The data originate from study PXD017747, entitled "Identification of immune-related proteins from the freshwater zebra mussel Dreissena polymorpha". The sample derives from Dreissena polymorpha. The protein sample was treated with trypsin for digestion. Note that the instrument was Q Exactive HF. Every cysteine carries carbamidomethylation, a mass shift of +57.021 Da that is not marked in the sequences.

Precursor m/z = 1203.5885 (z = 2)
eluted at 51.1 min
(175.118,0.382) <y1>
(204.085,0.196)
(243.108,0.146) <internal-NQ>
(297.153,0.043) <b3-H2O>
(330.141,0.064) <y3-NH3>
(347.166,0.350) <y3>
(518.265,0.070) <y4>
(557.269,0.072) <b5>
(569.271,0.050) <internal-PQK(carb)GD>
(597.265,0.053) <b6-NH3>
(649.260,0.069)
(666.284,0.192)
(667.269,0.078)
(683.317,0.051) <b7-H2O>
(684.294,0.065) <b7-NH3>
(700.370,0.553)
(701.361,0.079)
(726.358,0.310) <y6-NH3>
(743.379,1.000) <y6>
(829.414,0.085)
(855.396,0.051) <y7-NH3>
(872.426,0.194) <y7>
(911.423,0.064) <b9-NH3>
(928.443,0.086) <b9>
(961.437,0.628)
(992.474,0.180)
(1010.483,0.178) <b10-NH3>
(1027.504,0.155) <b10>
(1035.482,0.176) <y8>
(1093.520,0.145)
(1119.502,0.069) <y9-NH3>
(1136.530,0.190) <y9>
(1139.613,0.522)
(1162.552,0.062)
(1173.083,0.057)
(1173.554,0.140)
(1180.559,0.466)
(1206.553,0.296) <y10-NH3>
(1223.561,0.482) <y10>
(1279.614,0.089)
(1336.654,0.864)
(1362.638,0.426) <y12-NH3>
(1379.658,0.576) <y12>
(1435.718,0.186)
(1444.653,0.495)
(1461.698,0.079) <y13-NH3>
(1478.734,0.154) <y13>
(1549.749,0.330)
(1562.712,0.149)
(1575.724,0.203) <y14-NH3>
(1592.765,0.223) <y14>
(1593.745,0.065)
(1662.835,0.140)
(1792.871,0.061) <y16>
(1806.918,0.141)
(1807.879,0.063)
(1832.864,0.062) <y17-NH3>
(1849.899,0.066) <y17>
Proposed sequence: ISNQNGSLNVGVSTYEPQK(carb)GDR (prob. 90%)
Formula: C99H160N32O38 | Precursor error: +2.2 ppm | From protein: Transcobalamin-like C-terminal domain-containing protein (DPMN_089122, A0A9D4KVD0) | Protein positions: 110-131 | Species: Dreissena polymorpha | Observed mass: 2405.162 Da | Residues the ladder does not order: I1-N5, S7-L8, G11-V12, P17-Q18, G20-D21